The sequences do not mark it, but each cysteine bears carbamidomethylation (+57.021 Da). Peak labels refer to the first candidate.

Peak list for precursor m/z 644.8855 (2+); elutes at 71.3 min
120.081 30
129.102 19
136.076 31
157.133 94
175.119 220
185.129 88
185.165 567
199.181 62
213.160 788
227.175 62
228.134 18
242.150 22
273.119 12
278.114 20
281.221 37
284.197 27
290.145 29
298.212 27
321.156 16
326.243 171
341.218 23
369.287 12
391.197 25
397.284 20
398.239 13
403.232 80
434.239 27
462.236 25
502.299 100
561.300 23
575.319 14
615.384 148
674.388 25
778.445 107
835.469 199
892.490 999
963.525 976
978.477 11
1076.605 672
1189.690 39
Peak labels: y1 175.119 | y2 290.145 | y3 403.232 | y4 502.299 | y5 615.384 | y6 778.445 | y7 835.469 | y8 892.490 | y9 963.525 | y10 1076.605 | y11 1189.690 | b2 213.160 | b3 326.243 | b4 397.284 | b7 674.388 | y2-NH3 273.119 | a2 185.165 | a4 369.287 | internal LA-CO 157.133 | internal LA 185.129 | internal LL-CO 199.181 | internal LL 227.175 | internal LAG 242.150 | internal GGY 278.114 | internal LLA 298.212 | internal GGYL 391.197 | imm. Y 136.076
Shortlist:
#1 VLLAGGYLVLDR 99%
Modified residues: none; Monoisotopic mass: 1287.7551 Da; Error: +1.1 ppm; Organism: Sordaria macrospora; Measured neutral mass: 1287.756 Da; Residues the ladder does not order: none

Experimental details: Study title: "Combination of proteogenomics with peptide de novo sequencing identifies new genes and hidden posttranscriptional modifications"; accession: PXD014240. Taxon: Sordaria macrospora. The sample: strain: R19027 (wild type); genotype: wild type; genome: PRJNA391581; material: mycelium; time: 7 days; medium: BMM liquid medium; method: trypsin digestion, pH 8. The protein sample was treated with trypsin for digestion.